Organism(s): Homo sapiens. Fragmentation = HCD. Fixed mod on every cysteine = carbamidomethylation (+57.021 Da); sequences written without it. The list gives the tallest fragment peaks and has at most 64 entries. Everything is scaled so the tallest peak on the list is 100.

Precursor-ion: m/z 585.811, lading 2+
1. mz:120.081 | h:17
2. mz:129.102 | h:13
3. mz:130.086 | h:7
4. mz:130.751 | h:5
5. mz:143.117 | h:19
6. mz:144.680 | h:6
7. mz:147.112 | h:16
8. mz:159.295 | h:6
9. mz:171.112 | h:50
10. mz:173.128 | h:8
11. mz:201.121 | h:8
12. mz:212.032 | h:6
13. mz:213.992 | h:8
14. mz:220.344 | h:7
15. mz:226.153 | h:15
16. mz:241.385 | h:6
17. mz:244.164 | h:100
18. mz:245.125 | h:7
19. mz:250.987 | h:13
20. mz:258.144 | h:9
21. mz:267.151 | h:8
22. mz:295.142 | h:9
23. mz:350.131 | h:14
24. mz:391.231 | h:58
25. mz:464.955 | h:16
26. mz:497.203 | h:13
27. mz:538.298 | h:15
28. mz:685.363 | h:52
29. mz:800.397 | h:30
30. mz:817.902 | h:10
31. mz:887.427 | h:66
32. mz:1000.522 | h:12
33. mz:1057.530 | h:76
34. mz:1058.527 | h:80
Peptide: IGLSDFFFPK
Confidence: very high, 99%
Close rivals: nothing close
Mods: none
Elemental formula: C59H83N11O14
Explained intensity: 88%
Bonds covered: 9 of 9
From protein: Ropporin-1-like protein (ROPN1L, Q96C74)
Species: Homo sapiens
Order taken from the database: none
Annotated peaks:
1. mz:120.081 | h:17 | assignment:immonium F
2. mz:129.102 | h:13 | assignment:y1-H2O
3. mz:130.086 | h:7 | assignment:y1-NH3
4. mz:130.751 | h:5 | assignment:?
5. mz:143.117 | h:19 | assignment:a2
6. mz:144.680 | h:6 | assignment:?
7. mz:147.112 | h:16 | assignment:y1
8. mz:159.295 | h:6 | assignment:?
9. mz:171.112 | h:50 | assignment:b2
10. mz:173.128 | h:8 | assignment:internal-LS-CO
11. mz:201.121 | h:8 | assignment:internal-LS
12. mz:212.032 | h:6 | assignment:?
13. mz:213.992 | h:8 | assignment:?
14. mz:220.344 | h:7 | assignment:?
15. mz:226.153 | h:15 | assignment:y2-H2O
16. mz:241.385 | h:6 | assignment:?
17. mz:244.164 | h:100 | assignment:y2
18. mz:245.125 | h:7 | assignment:internal-FP
19. mz:250.987 | h:13 | assignment:?
20. mz:258.144 | h:9 | assignment:internal-GLS
21. mz:267.151 | h:8 | assignment:?
22. mz:295.142 | h:9 | assignment:internal-FF
23. mz:350.131 | h:14 | assignment:internal-SDF
24. mz:391.231 | h:58 | assignment:y3
25. mz:464.955 | h:16 | assignment:?
26. mz:497.203 | h:13 | assignment:internal-SDFF
27. mz:538.298 | h:15 | assignment:y4
28. mz:685.363 | h:52 | assignment:y5
29. mz:800.397 | h:30 | assignment:y6
30. mz:817.902 | h:10 | assignment:?
31. mz:887.427 | h:66 | assignment:y7
32. mz:1000.522 | h:12 | assignment:y8
33. mz:1057.530 | h:76 | assignment:y9
34. mz:1058.527 | h:80 | assignment:y9 13C